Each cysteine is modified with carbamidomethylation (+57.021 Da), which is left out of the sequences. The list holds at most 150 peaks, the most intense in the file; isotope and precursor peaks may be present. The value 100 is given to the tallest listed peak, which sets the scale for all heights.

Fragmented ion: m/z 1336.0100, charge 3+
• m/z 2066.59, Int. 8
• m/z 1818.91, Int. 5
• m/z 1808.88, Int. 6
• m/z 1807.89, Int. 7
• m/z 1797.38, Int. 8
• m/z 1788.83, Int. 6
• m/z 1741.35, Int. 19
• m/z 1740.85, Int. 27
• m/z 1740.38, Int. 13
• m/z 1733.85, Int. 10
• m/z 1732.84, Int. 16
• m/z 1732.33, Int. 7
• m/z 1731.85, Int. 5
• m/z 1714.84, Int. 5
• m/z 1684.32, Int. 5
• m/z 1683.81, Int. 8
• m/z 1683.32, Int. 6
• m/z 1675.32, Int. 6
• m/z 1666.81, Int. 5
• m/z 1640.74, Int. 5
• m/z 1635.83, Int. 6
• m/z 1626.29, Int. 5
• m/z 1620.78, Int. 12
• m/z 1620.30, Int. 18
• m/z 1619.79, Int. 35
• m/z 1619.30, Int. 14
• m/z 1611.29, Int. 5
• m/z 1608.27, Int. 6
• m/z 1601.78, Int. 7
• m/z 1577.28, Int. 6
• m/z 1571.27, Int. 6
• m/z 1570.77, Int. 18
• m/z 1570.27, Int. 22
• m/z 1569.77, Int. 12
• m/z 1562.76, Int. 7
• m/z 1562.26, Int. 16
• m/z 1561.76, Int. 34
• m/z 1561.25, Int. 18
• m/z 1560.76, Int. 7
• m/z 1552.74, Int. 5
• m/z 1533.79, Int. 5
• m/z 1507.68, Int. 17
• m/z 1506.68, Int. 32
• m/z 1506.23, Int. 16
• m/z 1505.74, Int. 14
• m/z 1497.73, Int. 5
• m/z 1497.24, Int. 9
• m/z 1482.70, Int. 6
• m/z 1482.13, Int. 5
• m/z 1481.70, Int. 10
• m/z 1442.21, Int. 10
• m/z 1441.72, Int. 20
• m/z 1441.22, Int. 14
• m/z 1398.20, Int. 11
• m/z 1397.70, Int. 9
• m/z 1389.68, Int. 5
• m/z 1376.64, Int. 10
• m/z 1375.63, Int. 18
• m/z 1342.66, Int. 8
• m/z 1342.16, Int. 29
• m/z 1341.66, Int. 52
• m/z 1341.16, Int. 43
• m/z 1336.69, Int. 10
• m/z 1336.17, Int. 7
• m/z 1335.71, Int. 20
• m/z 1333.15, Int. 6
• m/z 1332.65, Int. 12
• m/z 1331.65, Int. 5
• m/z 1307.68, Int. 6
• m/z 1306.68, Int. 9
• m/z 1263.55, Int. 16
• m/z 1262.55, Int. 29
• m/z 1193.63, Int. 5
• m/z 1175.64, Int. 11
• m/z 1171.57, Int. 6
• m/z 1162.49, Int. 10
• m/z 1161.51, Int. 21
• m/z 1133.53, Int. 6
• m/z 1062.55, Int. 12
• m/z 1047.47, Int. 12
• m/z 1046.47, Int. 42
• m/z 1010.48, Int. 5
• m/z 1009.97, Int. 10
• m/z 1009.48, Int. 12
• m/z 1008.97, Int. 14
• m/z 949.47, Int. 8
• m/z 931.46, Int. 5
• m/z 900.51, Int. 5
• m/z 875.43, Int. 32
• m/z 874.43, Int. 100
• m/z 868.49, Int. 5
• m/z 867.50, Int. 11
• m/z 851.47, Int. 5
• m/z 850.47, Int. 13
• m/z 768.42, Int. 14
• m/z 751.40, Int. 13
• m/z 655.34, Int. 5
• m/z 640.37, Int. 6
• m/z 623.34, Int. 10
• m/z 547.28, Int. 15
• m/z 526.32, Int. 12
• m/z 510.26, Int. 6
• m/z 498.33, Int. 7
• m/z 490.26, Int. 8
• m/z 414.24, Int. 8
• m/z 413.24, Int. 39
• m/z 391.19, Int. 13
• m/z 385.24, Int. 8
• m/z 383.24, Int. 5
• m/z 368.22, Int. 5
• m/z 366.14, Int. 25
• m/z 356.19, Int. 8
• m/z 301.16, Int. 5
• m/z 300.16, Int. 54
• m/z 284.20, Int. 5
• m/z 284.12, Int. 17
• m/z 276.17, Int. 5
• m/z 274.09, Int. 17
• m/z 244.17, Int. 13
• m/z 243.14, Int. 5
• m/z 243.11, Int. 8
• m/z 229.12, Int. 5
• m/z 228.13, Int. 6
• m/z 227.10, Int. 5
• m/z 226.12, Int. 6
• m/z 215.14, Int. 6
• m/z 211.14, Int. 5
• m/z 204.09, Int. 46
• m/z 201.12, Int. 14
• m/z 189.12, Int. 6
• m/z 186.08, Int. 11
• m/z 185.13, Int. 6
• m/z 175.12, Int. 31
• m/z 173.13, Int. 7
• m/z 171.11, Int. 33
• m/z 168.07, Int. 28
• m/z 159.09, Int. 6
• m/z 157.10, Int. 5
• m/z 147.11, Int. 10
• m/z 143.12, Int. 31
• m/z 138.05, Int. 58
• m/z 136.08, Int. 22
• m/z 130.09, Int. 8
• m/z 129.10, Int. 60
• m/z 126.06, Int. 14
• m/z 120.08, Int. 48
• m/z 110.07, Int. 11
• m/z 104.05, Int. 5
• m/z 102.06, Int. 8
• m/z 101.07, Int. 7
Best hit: GIEILNQVQESLPELSNHASILIMLTDGDPTEGVTDR via the M+1 peak (fairly high)
Chemical formula: C171H282N46O62S
Calculated monoisotopic mass: 4004.0048 Da
Intensity explained: 62%
Cleavages seen: 23 of 36
Precursor neutral mass: 4005.008 Da (M+1 peak)
Matched peaks: 874.43 y8+, 129.10 internal GV-CO, 300.16 b3+, 1341.66 y25++ isotope, 1341.16 y25++, 1046.47 y10+, 413.24 b4+, 1619.79 y30++ isotope, 1561.76 y29-NH3++ isotope, 171.11 b2+, 1506.68 y14+, 875.43 y8+ isotope, 175.12 y1+, 143.12 a2+, 1262.55 y12+, 1342.16 y25++ 2nd isotope, 1570.27 y29++ isotope, 1161.51 y11+, 1441.72 y27++ isotope, 1375.63 y13+, 1561.25 y29-NH3++, 1570.77 y29++ 2nd isotope, 1620.30 y30++ 2nd isotope, 1507.68 y14+ isotope, 1263.55 y12+ isotope, 1562.26 y29-NH3++ 2nd isotope, 547.28 y5+, 1441.22 y27++, 1619.30 y30++, 768.42 b7+, 201.12 internal SL, 1505.74 y28++, 850.47 b8-NH3+, 751.40 b7-NH3+, 391.19 y3+, 526.32 b5+, 1047.47 y10+ isotope, 1569.77 y29++, 1332.65 y25-NH3++, 110.07 Imm-H, 867.50 b8+, 1398.20 y26++ isotope, 1442.21 y27++ 2nd isotope, 623.34 b6-NH3+, 1376.64 y13+ isotope, 1397.70 y26++, 1497.24 y28-NH3++, 356.19 internal LNQ, 243.11 internal NQ, 1342.66 y25++ 3rd isotope, 385.24 a4+, 102.06 Imm-E, 414.24 b4+ isotope, 490.26 y4+, 1560.76 y29-H2O++, 1562.76 y29-NH3++ 3rd isotope, 173.13 internal SL-CO, 498.33 a5+, 101.07 Imm-Q, 1333.15 y25-NH3++ isotope, 228.13 internal LN, 640.37 b6+, 215.14 internal LT, 1171.57 y22++, 1683.32 y31++, 1571.27 y29++ 3rd isotope, 1714.84 y16-H2O+, 211.14 internal LP, 1731.85 y32-NH3++, 851.47 b8-NH3+ isotope, 1533.79 b14-NH3+, 157.10 internal GV, 104.05 Imm-M, 301.16 b3+ isotope, 1497.73 y28-NH3++ isotope, 227.10 internal PE, 868.49 b8+ isotope, 1193.63 b22++, 243.14 internal IE

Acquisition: The sample was taken from Homo sapiens. Sample details: material: blood plasma; clinical group: obesity; extract: undepleted plasma digest. Proteolysis was carried out with trypsin. Fragmentation by HCD.